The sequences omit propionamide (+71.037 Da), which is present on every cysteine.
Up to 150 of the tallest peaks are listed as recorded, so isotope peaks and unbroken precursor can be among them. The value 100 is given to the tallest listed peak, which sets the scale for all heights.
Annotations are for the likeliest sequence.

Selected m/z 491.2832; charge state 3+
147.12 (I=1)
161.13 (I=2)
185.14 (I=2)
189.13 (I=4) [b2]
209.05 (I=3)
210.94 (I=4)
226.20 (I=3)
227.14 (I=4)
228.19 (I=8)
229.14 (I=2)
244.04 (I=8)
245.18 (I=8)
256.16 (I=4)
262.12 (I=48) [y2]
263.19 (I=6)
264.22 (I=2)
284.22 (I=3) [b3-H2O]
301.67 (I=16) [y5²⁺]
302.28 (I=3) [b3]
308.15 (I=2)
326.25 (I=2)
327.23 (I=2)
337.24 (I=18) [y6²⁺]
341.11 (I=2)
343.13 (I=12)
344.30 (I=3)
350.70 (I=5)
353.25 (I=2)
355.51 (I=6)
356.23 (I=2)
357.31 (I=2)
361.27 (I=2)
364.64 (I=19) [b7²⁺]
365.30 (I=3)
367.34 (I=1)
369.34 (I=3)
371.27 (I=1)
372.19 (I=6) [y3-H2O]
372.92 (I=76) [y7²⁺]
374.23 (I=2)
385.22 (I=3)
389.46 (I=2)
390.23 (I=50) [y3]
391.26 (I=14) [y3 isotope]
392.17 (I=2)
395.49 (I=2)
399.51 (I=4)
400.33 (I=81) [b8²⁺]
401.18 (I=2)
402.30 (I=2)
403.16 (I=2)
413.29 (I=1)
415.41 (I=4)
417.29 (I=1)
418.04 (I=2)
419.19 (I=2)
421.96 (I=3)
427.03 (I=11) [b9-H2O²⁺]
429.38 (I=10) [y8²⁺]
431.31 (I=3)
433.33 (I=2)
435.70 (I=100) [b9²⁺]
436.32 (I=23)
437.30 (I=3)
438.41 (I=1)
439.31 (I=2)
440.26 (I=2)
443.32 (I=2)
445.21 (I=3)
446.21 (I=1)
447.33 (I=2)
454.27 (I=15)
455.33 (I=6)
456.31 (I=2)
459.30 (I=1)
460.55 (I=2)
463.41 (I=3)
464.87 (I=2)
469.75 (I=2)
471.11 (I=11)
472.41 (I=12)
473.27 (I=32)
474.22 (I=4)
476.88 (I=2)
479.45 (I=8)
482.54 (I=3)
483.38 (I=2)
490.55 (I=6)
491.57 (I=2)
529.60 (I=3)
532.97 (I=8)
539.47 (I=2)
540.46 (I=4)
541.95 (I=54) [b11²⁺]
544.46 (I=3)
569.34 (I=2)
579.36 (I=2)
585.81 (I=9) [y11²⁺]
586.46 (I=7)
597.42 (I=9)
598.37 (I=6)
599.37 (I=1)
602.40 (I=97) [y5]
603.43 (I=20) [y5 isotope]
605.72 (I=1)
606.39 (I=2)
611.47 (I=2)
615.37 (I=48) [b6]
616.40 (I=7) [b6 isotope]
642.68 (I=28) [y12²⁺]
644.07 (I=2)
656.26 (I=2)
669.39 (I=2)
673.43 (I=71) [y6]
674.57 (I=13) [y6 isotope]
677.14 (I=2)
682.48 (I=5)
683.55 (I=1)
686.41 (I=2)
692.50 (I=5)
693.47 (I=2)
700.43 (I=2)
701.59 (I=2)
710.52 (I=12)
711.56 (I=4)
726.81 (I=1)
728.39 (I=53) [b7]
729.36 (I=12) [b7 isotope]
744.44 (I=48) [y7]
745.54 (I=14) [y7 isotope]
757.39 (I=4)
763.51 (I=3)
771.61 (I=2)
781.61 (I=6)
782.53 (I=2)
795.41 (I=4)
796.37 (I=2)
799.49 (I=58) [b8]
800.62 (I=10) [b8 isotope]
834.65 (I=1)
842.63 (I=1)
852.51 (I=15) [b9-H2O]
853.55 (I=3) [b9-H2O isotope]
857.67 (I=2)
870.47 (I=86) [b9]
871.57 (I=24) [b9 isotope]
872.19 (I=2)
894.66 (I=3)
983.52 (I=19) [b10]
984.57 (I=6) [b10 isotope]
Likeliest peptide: TSLIEAIAALVQDK, probability 0.99
Modified residues: none | Calculated monoisotopic mass: 1470.8294 Da | Error: -1.1 ppm | Share of listed intensity explained: 73% | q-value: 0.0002 | Neutral mass: 1470.828 Da | Order not shown by the fragments: T1-S2, I4-A6, D13-K14

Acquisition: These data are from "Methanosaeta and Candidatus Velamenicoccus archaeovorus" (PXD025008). Sample conditions: run type: fraction series; organism: Methanosaeta and Candidatus Velamenicoccus archaeovorus (enrichment culture); material: cells; medium: methanogenic medium with limonene as carbon source; extract: 10 000 S pellet (10kS cells); fraction: gel slice 02. Digestion protease: trypsin. Fragmentation: CID; instrument: LTQ Orbitrap Velos. The fragment scans are low resolution (about ±0.5 m/z).